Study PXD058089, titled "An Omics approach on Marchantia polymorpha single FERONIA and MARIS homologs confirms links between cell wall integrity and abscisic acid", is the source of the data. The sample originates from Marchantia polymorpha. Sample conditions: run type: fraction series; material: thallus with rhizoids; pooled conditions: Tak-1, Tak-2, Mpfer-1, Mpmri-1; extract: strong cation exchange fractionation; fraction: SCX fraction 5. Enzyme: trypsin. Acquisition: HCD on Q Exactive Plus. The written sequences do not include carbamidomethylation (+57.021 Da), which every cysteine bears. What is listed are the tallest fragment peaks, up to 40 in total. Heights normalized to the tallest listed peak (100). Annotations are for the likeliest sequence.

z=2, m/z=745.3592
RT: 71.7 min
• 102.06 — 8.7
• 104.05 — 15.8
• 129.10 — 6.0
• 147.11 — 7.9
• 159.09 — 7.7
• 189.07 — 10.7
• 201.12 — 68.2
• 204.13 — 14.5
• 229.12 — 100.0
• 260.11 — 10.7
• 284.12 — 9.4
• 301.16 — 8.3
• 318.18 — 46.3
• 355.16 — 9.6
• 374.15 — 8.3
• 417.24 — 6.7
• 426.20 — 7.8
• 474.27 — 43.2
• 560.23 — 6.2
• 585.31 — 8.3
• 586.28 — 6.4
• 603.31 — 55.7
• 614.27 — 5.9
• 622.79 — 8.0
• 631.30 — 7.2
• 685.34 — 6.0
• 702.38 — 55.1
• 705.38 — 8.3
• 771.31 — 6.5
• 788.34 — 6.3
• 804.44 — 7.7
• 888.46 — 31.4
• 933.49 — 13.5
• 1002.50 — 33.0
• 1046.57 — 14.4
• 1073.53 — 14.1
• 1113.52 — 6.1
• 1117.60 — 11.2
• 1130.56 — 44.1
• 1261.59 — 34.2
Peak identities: [(147.11, "y_1 +K"), (204.13, "y_2 +G"), (318.18, "y_3 +N"), (417.24, "y_4 +V"), (474.27, "y_5 +G"), (603.31, "y_6 +E"), (702.38, "y_7 +V"), (888.46, "y_8 +W"), (1002.50, "y_9 +N"), (1073.53, "y_10 +A"), (1130.56, "y_11 +G"), (1261.59, "y_12 +M"), (631.30, "y_12++"), (229.12, "b_2 +VE"), (788.34, "b_7"), (129.10, "y_1-H2O"), (586.28, "y_6-NH3"), (1113.52, "y_11-NH3"), (622.79, "y_12-NH3++"), (771.31, "b_7-NH3"), (201.12, "a_2"), (189.07, "internal MG"), (260.11, "internal MGA"), (374.15, "internal MGAN"), (102.06, "immonium E"), (104.05, "immonium M"), (159.09, "immonium W")]
Peptide: VEMGANWVEGVNGK
Probability: 0.99
Mods: none
Formula: C64H100N18O21S
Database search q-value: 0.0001
Likely also present: ETAAALEVTLQESK (2+, m/z 745.39): y_6 705.38, y_7 804.44, y_8 933.49, y_9 1046.57, y_10 1117.60